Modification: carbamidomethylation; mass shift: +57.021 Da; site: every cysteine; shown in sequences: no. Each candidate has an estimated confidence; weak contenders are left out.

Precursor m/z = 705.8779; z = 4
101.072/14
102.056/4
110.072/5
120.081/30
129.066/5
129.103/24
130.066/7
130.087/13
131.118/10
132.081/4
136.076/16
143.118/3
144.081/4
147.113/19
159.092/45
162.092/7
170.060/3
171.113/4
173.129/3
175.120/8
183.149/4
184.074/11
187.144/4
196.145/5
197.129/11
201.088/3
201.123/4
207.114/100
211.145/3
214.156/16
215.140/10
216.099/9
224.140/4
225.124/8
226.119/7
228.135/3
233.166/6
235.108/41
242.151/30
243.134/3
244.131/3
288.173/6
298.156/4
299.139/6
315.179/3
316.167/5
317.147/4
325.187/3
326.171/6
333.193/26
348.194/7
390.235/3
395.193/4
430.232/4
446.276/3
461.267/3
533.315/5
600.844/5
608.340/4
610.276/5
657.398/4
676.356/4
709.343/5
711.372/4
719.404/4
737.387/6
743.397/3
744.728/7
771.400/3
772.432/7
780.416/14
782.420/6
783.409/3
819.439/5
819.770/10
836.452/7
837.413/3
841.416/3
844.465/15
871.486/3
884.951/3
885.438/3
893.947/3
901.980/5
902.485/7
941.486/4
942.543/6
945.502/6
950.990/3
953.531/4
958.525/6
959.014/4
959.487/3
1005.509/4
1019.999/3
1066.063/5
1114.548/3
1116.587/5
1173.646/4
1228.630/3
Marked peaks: 101.07 immonium Q; 102.06 immonium E; 120.08 immonium F; 129.10 y1-H2O; 130.09 y1-NH3; 147.11 y1; 159.09 immonium W; 173.13 SI-CO internal; 187.14 IT-CO internal; 197.13 VP internal; 201.12 SI internal; 207.11 a2; 214.16 IQ-CO internal; 215.14 IT internal; 216.10 SQ internal; 235.11 b2; 242.15 IQ internal; 244.13 DK internal; 316.17 y2-NH3; 317.15 TSQ internal; 326.17 VPE internal; 333.19 y2; 348.19 b3; 430.23 QITS internal; 446.28 y3; 533.32 y4; 600.84 y10++; 719.40 y6; 744.73 y19+++; 771.40 y13-H2O++; 780.42 y13++; 782.42 y20+++; 844.47 y14++; 901.98 y15++; 902.49 y15++ isotope; 945.50 y8; 958.53 y16++; 1066.06 y18++; 1116.59 y19++
Ranking:
1) SFIQITSQLDKPFDRVPESVSIWK (99%)
Modified residues: none | Calculated mass: 2819.4858 Da | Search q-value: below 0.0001 | Protein match: Nucleoporin NUP188 (NCU00199, Q7RXM6) | Residues: 1110-1133 | Order not shown by the fragments: S1-F2, S7-Q8, P12-D14, R15-V16, P17-E18, S19-V20

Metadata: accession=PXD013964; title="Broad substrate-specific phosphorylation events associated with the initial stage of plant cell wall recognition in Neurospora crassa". The analysed material came from Neurospora crassa. Sample details: strain: FGSC 2489; genotype: wild type; medium: Vogel's salts, pre-grown on 2% sucrose; treatment: D-xylose; dose: 2 mM; time: 2 minute. Proteins were digested with trypsin. These spectra were measured on Q Exactive.